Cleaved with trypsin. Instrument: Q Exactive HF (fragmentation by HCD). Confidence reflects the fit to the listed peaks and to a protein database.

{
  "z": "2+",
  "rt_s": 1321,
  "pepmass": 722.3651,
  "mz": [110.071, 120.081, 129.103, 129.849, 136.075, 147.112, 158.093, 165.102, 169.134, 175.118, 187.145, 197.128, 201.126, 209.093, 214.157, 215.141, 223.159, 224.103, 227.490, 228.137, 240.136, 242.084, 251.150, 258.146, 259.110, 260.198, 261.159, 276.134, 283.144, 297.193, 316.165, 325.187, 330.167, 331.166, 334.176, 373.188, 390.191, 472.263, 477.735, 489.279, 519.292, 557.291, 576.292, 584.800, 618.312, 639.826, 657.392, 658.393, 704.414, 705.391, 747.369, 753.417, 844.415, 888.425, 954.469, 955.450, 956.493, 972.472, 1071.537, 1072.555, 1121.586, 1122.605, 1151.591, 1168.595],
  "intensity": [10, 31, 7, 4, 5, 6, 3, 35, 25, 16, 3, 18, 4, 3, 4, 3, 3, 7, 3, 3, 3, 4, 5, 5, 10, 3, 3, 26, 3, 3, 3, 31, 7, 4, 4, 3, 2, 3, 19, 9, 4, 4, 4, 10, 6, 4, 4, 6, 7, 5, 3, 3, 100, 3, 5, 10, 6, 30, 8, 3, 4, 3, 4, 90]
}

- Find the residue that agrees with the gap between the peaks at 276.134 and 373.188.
  The difference is 97.054, which corresponds to proline (P), residue mass 97.053.

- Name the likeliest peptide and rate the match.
  FQPVQPEESQVR
Probability: 0.99
Lower-ranked matches: none found

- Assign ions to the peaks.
  - 175.118: y1
- 489.279: y4
- 618.312: y5
- 747.369: y6
- 844.415: y7
- 972.472: y8
- 1071.537: y9
- 1168.595: y10
- 584.800: y10++
- 276.134: b2
- 373.188: b3
- 955.450: b8
- 158.093: y1-NH3
- 954.469: y8-H2O
- 477.735: y8-H2O++
- 576.292: y10-NH3++
- 639.826: y11-H2O++
- 259.110: b2-NH3
- 169.134: PV-CO internal
- 197.128: PV internal
- 325.187: QPV internal
- 120.081: immonium F

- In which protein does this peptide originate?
  Alpha-2-macroglobulin like 1 (A2ML1, F1MB32), residues 723 to 734.